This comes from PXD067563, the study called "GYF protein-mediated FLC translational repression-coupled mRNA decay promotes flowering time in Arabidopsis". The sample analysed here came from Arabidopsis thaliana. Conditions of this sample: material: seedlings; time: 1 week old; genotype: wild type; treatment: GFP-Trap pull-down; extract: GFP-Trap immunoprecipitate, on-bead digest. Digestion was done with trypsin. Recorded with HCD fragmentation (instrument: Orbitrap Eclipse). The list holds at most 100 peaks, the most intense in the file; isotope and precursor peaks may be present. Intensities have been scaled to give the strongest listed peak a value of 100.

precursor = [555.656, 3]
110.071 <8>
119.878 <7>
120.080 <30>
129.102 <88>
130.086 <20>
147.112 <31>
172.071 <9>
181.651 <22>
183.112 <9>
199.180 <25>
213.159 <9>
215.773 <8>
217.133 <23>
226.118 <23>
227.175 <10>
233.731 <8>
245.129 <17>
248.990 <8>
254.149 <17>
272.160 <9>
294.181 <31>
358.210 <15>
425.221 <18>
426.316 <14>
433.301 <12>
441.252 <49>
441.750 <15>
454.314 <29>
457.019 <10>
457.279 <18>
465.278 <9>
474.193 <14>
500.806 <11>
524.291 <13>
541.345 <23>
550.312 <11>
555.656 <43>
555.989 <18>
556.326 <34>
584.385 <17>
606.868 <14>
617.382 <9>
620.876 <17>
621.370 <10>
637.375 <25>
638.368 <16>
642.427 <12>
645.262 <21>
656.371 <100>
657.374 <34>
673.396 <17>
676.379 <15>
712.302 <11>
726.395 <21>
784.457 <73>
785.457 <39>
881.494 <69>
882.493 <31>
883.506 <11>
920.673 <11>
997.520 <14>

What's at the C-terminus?
That is lysine (K).

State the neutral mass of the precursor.
(m/z − 1.00728) × 3 = 1663.946 Da.

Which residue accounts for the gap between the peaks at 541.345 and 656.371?
The gap equals 115.026 and corresponds to aspartate (D), which has a residue mass of 115.027.

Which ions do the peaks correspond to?
147.112 → y1 +K
294.181 → y2 +F
425.221 → y3 +M
524.291 → y4 +V
637.375 → y5 +L
881.494 → y7 +PF
441.252 → y7 2+
454.314 → b4
541.345 → b5 +S
656.371 → b6 +D
784.457 → b7 +K
620.876 → b11 2+
129.102 → y1-H2O
130.086 → y1-NH3
638.368 → b6-H2O
426.316 → a4
555.656 → precursor 3+
213.159 → int. LV
217.133 → int. PF-CO
245.129 → int. PF
254.149 → int. ALS-H2O
272.160 → int. ALS
358.210 → int. PFL
457.279 → int. PFLV
120.080 → F immonium
441.750 → y7 2+ iso1
555.989 → precursor 3+ iso1
556.326 → precursor 3+ iso2
657.374 → b6 iso1
785.457 → b7 iso1
882.493 → y7 iso1

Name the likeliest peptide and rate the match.
RLALSDKPFLVMFK
Estimated confidence: 99%